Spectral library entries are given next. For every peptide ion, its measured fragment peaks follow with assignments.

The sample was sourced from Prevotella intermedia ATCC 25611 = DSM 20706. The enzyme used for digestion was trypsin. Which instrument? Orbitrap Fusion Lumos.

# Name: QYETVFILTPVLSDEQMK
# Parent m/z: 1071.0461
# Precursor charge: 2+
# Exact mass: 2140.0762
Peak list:
120.081 : 19 = imm F,
129.102 : 17 = y1-H2O,
136.076 : 32 = imm Y,
147.113 : 12 = y1,
169.133 : 13 = internal-PV-CO,
178.245 : 74,
197.129 : 11 = internal-PV,
213.087 : 26 = internal-ET-H2O,
215.139 : 12 = internal-LT,
228.134 : 13,
231.097 : 17 = internal-ET,
244.166 : 16,
247.108 : 32,
258.109 : 12 = internal-EQ,
264.135 : 38 = a2,
268.723 : 12,
274.118 : 21 = b2-H2O,
275.102 : 21 = b2-NH3,
292.129 : 21 = b2,
300.202 : 12,
310.212 : 18 = internal-PVL,
312.156 : 23,
335.135 : 17,
368.008 : 11,
376.150 : 28 = internal-YET-H2O,
388.201 : 16 = y3-H2O,
394.162 : 12 = internal-YET,
403.163 : 12 = b3-H2O,
404.146 : 25 = b3-NH3,
421.172 : 30 = b3,
475.288 : 11,
486.199 : 18,
487.182 : 48,
504.210 : 52 = b4-H2O,
505.196 : 22 = b4-NH3,
512.272 : 20 = internal-PVLSD,
517.245 : 14 = y4-H2O,
522.218 : 16 = b4,
535.257 : 30 = y4,
585.270 : 11,
586.251 : 46,
603.278 : 21 = b5-H2O,
604.270 : 15,
650.283 : 29 = y5,
721.349 : 11,
721.423 : 14,
737.314 : 44 = y6,
768.366 : 12,
769.366 : 23,
799.334 : 11,
850.399 : 42 = y7,
954.606 : 11,
1046.520 : 100 = y9,
1062.042 : 14 = prec-H2O++,
1103.537 : 14,
1147.567 : 58 = y10,
1260.653 : 64 = y11,
1345.536 : 13,
1373.728 : 27 = y12,
1374.734 : 34 = y12 isotope,
1460.594 : 16,
1520.796 : 43 = y13,
1521.807 : 47 = y13 isotope,
1785.468 : 15
$$$$
Estimated confidence: firm

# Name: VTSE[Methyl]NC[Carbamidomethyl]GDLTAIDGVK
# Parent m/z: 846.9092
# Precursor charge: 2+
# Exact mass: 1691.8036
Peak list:
110.071 : 17,
116.070 : 29,
128.107 : 13,
129.102 : 11 = y1-H2O,
130.086 : 14 = y1-NH3,
132.077 : 9,
147.113 : 29 = y1,
148.925 : 42,
169.097 : 7,
171.076 : 11 = internal-TS-H2O,
173.128 : 35 = a2,
175.119 : 8,
183.113 : 24 = b2-H2O,
189.087 : 7 = internal-TS,
201.124 : 30 = b2,
203.103 : 42 = internal-SE[Methyl]-CO,
231.098 : 40 = internal-SE[Methyl],
239.115 : 15,
249.098 : 9,
252.135 : 23,
258.109 : 12 = internal-E[Methyl]N,
267.109 : 22,
270.145 : 51 = b3-H2O,
275.081 : 17 = internal-NC[Carbamidomethyl],
303.203 : 65 = y3,
314.135 : 14,
327.131 : 8 = internal-SE[Methyl]N-H2O,
333.086 : 8 = internal-C[Carbamidomethyl]GD,
345.141 : 19 = internal-SE[Methyl]N,
348.167 : 10,
354.178 : 14,
385.207 : 12 = internal-IDGV,
413.203 : 13 = b4-H2O,
418.231 : 67 = y4,
440.216 : 9,
447.130 : 8 = internal-NC[Carbamidomethyl]GD,
448.204 : 7,
482.226 : 9,
502.149 : 7,
505.171 : 7 = internal-SE[Methyl]NC[Carbamidomethyl],
531.315 : 38 = y5,
535.252 : 52,
545.258 : 10 = b5,
602.352 : 56 = y6,
634.320 : 9,
661.266 : 7,
694.831 : 8,
703.399 : 70 = y7,
717.357 : 16,
732.299 : 8,
738.345 : 7 = y14-NH3++,
803.437 : 7,
807.375 : 13,
816.485 : 45 = y8,
829.462 : 10,
830.442 : 15,
886.385 : 7,
931.510 : 26 = y9,
988.532 : 100 = y10,
1148.563 : 68 = y11,
1245.576 : 20 = y12-NH3,
1262.605 : 67 = y12,
1405.660 : 12 = y13,
1492.698 : 24 = y14
$$$$
Estimated confidence: good

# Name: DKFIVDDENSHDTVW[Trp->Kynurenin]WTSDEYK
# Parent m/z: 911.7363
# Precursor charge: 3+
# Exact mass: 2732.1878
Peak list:
110.071 : 12 = imm H,
120.081 : 16 = imm F,
129.102 : 100 = y1-H2O,
130.086 : 8 = y1-NH3,
136.076 : 25 = imm Y,
147.113 : 20 = y1,
159.092 : 7 = imm W,
175.119 : 7,
178.246 : 18,
184.108 : 11,
189.087 : 6 = internal-TS,
198.123 : 6,
209.092 : 20,
226.119 : 47 = b2-H2O,
231.149 : 6,
233.165 : 25 = internal-FI-CO,
244.129 : 44 = b2,
253.093 : 6 = internal-HD,
261.160 : 17 = internal-FI,
294.182 : 6,
304.166 : 13,
310.177 : 37 = y2,
332.109 : 7 = internal-SDE,
340.125 : 6 = internal-SHD,
356.161 : 9,
363.203 : 9 = a3,
373.188 : 35 = b3-H2O,
391.198 : 61 = b3,
417.250 : 8,
421.208 : 11 = y3-H2O,
439.219 : 12 = y3,
476.289 : 6 = a4,
504.282 : 16 = b4,
534.272 : 6,
641.279 : 20 = y5,
698.242 : 6,
742.326 : 37 = y6,
785.841 : 6 = y12++,
813.267 : 11,
886.885 : 6,
928.405 : 30 = y7,
995.379 : 8,
1008.415 : 8 = y16++,
1013.380 : 12,
1025.430 : 6,
1065.928 : 16 = y17++,
1094.442 : 6,
1101.450 : 17 = y8-NH3,
1106.959 : 9 = y18-NH3++,
1115.467 : 20 = y18++,
1118.481 : 31 = y8,
1163.989 : 9,
1172.009 : 12 = y19++,
1173.492 : 8,
1217.548 : 9 = y9,
1245.547 : 9 = y20++,
1246.042 : 18 = y20++ isotope,
1318.596 : 14 = y10,
1415.601 : 8 = b12,
1416.612 : 8 = b12 isotope,
1417.615 : 8 = b12 2nd isotope,
1433.619 : 15 = y11,
1434.625 : 15 = y11 isotope,
1571.690 : 11
$$$$
Estimated confidence: good

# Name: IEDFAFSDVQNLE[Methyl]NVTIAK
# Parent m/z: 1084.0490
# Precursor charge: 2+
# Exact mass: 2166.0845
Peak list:
120.081 : 34 = imm F,
129.102 : 16 = y1-H2O,
136.076 : 31,
147.113 : 21 = y1,
148.929 : 12,
175.119 : 13,
199.181 : 30,
215.139 : 32 = a2,
218.150 : 47 = y2,
219.113 : 28 = internal-FA,
227.176 : 32,
228.134 : 15 = internal-VQ,
235.107 : 12 = internal-FS,
243.134 : 40 = b2,
245.077 : 24 = internal-ED,
263.103 : 34 = internal-DF,
278.114 : 32,
289.162 : 15,
293.164 : 12,
331.234 : 23 = y3,
334.140 : 60 = internal-DFA,
356.193 : 12 = internal-QNL,
358.161 : 100 = b3,
366.181 : 13 = internal-FAF,
371.192 : 11 = internal-NLE[Methyl],
374.136 : 18 = internal-EDF-H2O,
390.241 : 14,
391.198 : 16,
392.146 : 45 = internal-EDF,
432.282 : 69 = y4,
453.214 : 12 = internal-FAFS,
463.183 : 58 = internal-EDFA,
477.235 : 37,
504.284 : 19,
531.246 : 11,
531.350 : 19 = y5,
548.274 : 13 = a5,
565.308 : 14,
576.265 : 18 = b5,
610.254 : 17,
645.395 : 46 = y6,
693.365 : 14,
695.339 : 19,
788.453 : 38 = y7,
901.537 : 28 = y8,
993.493 : 13,
994.484 : 16,
1015.581 : 35 = y9,
1065.524 : 26,
1125.632 : 12 = y10-H2O,
1143.639 : 38 = y10,
1192.590 : 15,
1242.704 : 31 = y11,
1321.637 : 13,
1322.617 : 19,
1357.732 : 39 = y12,
1436.658 : 32,
1437.653 : 37,
1444.766 : 62 = y13,
1549.741 : 32,
1550.732 : 40,
1591.832 : 40 = y14,
1662.839 : 20,
1936.328 : 11
$$$$
Estimated confidence: good

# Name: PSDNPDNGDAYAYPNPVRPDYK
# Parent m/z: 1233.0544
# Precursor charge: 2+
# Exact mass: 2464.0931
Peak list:
157.097 : 3 = a2,
167.081 : 4 = b2-H2O,
178.247 : 6,
185.092 : 6 = b2,
212.103 : 5 = internal-NP,
213.087 : 5 = internal-PD,
300.119 : 15 = b3,
310.176 : 16 = y2,
317.108 : 4 = internal-SDN,
327.129 : 7 = internal-DNP,
369.140 : 10,
386.167 : 10 = a4,
397.136 : 8 = b4-NH3,
414.162 : 31 = b4,
482.151 : 5,
499.179 : 12 = internal-PDNGD,
504.246 : 4 = y4-H2O,
511.215 : 5 = b5,
522.256 : 17 = y4,
553.189 : 5,
564.324 : 4 = internal-PNPVR,
565.309 : 5 = internal-PVRPD,
626.243 : 18 = b6,
678.356 : 13 = y5,
733.278 : 5,
740.283 : 6 = b7,
776.404 : 18,
857.460 : 4,
874.478 : 25 = y7,
894.320 : 4 = b9-H2O,
895.307 : 5 = b9-NH3,
912.332 : 11 = b9,
939.469 : 10,
949.322 : 3,
957.479 : 9,
966.344 : 5 = b10-NH3,
967.370 : 3,
988.521 : 6 = y8,
1010.503 : 9,
1026.476 : 11 = y18++,
1067.563 : 6 = y9-H2O,
1068.551 : 8 = y9-NH3,
1078.469 : 6 = b20++,
1085.573 : 100 = y9,
1120.543 : 4,
1129.410 : 5 = b11-NH3,
1146.432 : 4 = b11,
1173.564 : 5,
1191.577 : 6,
1217.469 : 5 = b12,
1224.050 : 5 = prec-H2O++,
1244.603 : 4,
1248.635 : 39 = y10,
1319.672 : 34 = y11,
1380.531 : 5 = b13,
1416.654 : 4,
1482.735 : 22 = y12,
1530.696 : 6,
1553.773 : 28 = y13,
1668.801 : 6 = y14,
1725.818 : 15 = y15,
1742.783 : 5,
1839.866 : 11 = y16,
1954.877 : 4 = y17
$$$$
Estimated confidence: firm